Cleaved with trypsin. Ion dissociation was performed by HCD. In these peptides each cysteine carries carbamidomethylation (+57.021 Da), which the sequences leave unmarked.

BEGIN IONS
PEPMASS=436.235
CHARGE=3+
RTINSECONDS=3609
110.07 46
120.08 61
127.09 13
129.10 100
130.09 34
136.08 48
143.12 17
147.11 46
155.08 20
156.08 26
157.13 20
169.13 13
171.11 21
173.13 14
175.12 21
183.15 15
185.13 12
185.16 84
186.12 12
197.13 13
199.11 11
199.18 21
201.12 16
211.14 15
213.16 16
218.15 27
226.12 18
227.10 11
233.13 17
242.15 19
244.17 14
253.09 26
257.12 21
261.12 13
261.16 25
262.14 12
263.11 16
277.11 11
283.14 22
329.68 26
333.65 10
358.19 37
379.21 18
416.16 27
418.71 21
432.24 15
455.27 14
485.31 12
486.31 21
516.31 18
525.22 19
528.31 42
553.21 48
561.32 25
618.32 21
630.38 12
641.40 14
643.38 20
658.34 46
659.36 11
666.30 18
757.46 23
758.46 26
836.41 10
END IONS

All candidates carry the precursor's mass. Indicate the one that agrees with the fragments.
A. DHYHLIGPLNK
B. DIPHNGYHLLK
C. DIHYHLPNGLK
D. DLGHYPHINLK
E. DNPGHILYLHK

Candidate A: DHYHLIGPLNK.

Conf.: almost certain, 99%
Assigned peaks: y(1) 147.11; y(2) 261.16; y(5) 528.31; y(6) 641.40; b(2) 253.09; b(3) 416.16; b(4) 553.21; b(4)^2 277.11; b(5) 666.30; b(5)^2 333.65; b(7) 836.41; b(7)^2 418.71; y(1)-H2O 129.10; y(1)-NH3 130.09; a(4) 525.22; H immonium 110.07; Y immonium 136.08